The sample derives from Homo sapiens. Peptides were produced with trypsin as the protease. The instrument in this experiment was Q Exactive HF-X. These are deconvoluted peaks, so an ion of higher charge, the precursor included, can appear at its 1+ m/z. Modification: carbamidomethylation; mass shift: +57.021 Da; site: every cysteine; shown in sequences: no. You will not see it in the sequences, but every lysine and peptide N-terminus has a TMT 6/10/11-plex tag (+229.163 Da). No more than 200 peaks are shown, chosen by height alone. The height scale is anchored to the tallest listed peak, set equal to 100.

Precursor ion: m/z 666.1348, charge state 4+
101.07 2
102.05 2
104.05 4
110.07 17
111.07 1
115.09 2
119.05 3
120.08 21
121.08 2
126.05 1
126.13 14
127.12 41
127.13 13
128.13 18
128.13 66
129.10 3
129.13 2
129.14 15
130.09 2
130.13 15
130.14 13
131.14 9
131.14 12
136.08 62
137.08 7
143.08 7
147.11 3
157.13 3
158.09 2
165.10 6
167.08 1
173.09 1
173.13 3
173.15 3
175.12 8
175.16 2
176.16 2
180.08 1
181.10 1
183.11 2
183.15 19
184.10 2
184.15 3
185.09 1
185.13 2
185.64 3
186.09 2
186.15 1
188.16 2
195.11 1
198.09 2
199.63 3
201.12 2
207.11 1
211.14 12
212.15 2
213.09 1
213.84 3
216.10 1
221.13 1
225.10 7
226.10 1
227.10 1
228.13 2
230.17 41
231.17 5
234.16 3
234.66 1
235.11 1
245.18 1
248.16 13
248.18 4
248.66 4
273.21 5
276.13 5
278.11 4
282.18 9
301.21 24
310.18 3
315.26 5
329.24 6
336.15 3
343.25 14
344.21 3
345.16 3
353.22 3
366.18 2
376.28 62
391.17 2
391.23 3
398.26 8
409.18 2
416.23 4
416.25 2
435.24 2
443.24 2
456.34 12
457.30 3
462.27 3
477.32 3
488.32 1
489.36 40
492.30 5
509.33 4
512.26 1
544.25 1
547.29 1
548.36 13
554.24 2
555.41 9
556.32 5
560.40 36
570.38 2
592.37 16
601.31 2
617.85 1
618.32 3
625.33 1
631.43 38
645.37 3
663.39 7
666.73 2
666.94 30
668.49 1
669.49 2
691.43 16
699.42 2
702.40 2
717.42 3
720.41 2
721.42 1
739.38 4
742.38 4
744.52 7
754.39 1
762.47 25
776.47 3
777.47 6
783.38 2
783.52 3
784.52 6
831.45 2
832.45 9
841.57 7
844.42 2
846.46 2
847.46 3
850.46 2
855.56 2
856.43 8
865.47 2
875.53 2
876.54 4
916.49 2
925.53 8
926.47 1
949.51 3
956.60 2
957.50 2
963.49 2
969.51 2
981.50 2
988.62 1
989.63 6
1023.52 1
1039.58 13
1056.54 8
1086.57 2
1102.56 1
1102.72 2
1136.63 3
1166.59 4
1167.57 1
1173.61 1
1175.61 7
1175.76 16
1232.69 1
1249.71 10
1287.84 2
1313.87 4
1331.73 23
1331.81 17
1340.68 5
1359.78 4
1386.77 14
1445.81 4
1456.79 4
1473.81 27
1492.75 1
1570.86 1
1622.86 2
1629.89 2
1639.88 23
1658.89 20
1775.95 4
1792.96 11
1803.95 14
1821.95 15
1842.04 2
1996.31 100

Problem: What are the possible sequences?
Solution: APPPVAYNPIHSPSYPLAALK
Assignment confidence: firm
Alternatives: none close

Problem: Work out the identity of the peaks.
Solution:
immonium H 110.07
immonium H 13C 111.07
AA-28 internal 115.09
tag reporter 126.13
tag reporter 127.12
tag reporter 127.13
tag reporter 128.13
tag reporter 128.13
tag reporter 129.13
tag reporter 129.14
tag reporter 130.13
tag reporter 130.14
tag reporter 131.14
tag reporter 131.14
immonium Y 136.08
immonium Y 13C 137.08
AA internal 143.08
LA-28 internal 157.13
SP-18 internal 167.08
PI-28 internal 183.15
PI-28 internal 13C 184.15
SP internal 185.09
LA internal 185.13
PP internal 195.11
AY-28 internal 207.11
PI internal 211.14
PI internal 13C 212.15
HS internal 225.10
HS internal 13C 226.10
cleaved tag 230.17
cleaved tag 13C 231.17
AY internal 235.11
y2(2+) 245.18
a1 273.21
YN internal 278.11
PLA internal 282.18
b1 301.21
PLAA internal 353.22
y1 376.28
PPPV internal 391.23
b2 398.26
HSPS internal 409.18
PIHS internal 435.24
PPPVA internal 462.27
y2 489.36
y3 560.40
b4 592.37
PPPVAY internal 625.33
y4 631.43
b5 691.43
y5 744.52
b6 762.47
y6 841.57
b7 925.53
b8 1039.58
b9 1136.63
b10-17 1232.69
b10 1249.71
b11 1386.77
a12 1445.81
b12-17 1456.79
b12 1473.81
b13 1570.86
b14-18 1639.88

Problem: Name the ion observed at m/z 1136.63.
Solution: It is b9 at m/z 1136.63: the first 9 residues (APPPVAYNP), charge 1+.

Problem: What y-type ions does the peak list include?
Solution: y1, y2, y3, y4, y5 and y6.

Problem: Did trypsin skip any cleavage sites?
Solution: None present.

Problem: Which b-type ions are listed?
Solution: b1, b2, b4, b5, b6, b7, b8, b9, b10, b11, b12 and b13.